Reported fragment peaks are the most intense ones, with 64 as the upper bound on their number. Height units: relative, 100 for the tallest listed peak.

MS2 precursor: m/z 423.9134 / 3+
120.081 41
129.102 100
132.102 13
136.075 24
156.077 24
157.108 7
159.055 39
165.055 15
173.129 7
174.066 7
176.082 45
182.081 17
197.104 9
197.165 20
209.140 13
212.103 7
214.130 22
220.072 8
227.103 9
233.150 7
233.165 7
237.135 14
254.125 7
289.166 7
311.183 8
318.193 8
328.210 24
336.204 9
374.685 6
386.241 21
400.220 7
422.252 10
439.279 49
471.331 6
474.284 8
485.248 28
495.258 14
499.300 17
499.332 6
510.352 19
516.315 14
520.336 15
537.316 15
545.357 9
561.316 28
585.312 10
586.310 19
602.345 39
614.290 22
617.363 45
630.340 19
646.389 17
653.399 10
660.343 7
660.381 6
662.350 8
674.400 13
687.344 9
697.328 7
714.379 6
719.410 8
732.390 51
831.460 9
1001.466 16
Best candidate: RGPKVDTVRLE
Est. probability: 99%
Modifications: none | Formula: C54H96N18O17 | Theoretical neutral mass: 1268.7201 Da | Explained intensity: 22% | Bonds covered: 6 of 10 | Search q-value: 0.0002 | Protein's organism: Caenorhabditis elegans | Measured neutral mass: 1268.718 Da
Fragment ions:
| m/z | ion |
|---|---|
| 732.390 | y6 |
| 439.279 | b4 |
| 617.363 | y5 |
| 214.130 | b2 |
| 520.336 | b5-H2O |
| 516.315 | y4 |
| 422.252 | b4-NH3 |
| 831.460 | y7 |
| 197.104 | b2-NH3 |
| 311.183 | b3 |
| 400.220 | y3-NH3 |
| 714.379 | y6-H2O |

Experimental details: The material is from Caenorhabditis elegans. Meiotic nuclei isolated from young adults; anti-HA immunoprecipitation of SYP-4::HA, SDS-PAGE, in-gel trypsin or chymotrypsin digestion; nanoLC C18 (HSS T3) coupled to Orbitrap Fusion Lumos, positive mode, data-dependent MS/MS; Mascot search with phospho (STY). Protease: chymotrypsin.